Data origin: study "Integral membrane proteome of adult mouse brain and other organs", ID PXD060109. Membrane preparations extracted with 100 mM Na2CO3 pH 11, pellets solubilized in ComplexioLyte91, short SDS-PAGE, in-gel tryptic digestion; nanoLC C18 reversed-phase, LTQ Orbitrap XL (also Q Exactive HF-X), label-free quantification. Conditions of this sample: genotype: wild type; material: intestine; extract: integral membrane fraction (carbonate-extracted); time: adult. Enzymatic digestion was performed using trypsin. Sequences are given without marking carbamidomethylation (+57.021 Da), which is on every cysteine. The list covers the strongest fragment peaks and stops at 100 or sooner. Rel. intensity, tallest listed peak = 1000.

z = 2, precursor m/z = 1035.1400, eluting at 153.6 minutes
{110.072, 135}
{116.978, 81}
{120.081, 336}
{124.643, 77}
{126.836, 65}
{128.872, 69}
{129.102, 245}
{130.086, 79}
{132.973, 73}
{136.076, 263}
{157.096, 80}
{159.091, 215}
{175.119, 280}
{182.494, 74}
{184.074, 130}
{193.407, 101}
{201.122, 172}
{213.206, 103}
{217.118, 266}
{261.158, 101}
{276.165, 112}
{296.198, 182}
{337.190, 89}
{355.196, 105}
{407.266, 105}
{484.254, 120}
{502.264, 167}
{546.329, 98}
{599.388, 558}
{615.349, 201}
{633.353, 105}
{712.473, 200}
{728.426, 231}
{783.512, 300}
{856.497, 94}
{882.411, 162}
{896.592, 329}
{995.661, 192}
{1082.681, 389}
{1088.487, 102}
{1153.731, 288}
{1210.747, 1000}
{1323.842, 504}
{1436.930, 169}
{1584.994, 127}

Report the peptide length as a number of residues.
It contains 20 residues.

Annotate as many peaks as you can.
{"y1 +R": 175.119, "y2 +T": 276.165, "y5 +PLL": 599.388, "y6 +L": 712.473, "y7 +A": 783.512, "y8 +L": 896.592, "y9 +V": 995.661, "y10 +S": 1082.681, "y11 +A": 1153.731, "y12 +G": 1210.747, "y13 +L": 1323.842, "y14 +L": 1436.930, "b2 +LS": 201.122, "b6": 633.353, "b3-H2O": 296.198, "b6-H2O": 615.349, "b7-H2O": 728.426, "int. FL": 261.158, "Imm-F": 120.081}

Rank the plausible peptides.
LSLATFLLGASVLALPLLTR
Conf.: secure
Alternatives: nothing close

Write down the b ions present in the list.
b2 and b6.